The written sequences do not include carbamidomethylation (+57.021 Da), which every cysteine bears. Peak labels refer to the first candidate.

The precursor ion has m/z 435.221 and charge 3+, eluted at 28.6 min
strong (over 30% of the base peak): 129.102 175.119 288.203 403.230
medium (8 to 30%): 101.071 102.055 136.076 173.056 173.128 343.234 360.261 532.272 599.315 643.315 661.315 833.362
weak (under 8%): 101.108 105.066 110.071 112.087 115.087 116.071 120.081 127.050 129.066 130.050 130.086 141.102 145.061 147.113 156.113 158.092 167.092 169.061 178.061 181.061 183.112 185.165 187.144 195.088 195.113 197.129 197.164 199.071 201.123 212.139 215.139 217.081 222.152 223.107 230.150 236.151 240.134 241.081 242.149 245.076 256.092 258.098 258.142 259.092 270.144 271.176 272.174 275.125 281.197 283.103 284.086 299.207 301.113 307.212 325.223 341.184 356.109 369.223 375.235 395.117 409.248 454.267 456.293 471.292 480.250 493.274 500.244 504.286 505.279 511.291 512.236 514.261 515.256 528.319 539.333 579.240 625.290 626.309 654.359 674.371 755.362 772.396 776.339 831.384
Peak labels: y1 = 175.119, y2 = 288.203, y3 = 403.230, y4 = 532.272, y5 = 661.315, y6 = 776.339, y7 = 833.362, b2 = 230.150, b3 = 343.234, b4 = 471.292, b4 2+ = 236.151, b5 = 528.319, y1-NH3 = 158.092, y2-NH3 = 271.176, y4-H2O = 514.261, b2-H2O = 212.139, b3-H2O = 325.223, b4-NH3 = 454.267, b5-NH3 = 511.291, b6-NH3 = 626.309, b7-NH3 = 755.362, a1 = 101.108, internal GD-CO = 145.061, internal GD = 173.056, internal TI-CO = 187.144, internal TI-H2O = 197.129, internal TI = 215.139, internal DE-CO = 217.081, internal EE-H2O = 241.081, internal IQ = 242.149, internal DE = 245.076, internal EE = 259.092, internal QGD = 301.113, Imm-Q = 101.071, Imm-E = 102.055, Imm-R-NH3 = 112.087
Match: KTIQGDEEDLR
Estimated probability: 0.99
Close rivals: none
Modifications: none | Formula: C53H90N16O22 | Theoretical neutral mass: 1302.6416 Da | Share of listed intensity explained: 56% | From protein: Alpha-soluble NSF attachment protein (NAPA, P54920) | Residues: 285-295 | Species: Homo sapiens | Measured neutral mass: 1302.641 Da

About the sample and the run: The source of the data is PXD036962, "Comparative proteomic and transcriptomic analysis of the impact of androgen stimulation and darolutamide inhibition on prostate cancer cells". Origin (species): Homo sapiens. Androgen-sensitive VCaP prostate cancer cells were stimulated with the synthetic androgen R1881 and treated with the AR antagonist darolutamide, and profiled by label-free proteomics at two time points. The study compares protein responses with transcript responses to androgen stimulation and AR inhibition. Experimental condition: strain: VCaP; material: prostate cancer cell line. Digestion protease: trypsin. Instrument and fragmentation method: Q Exactive Plus, HCD.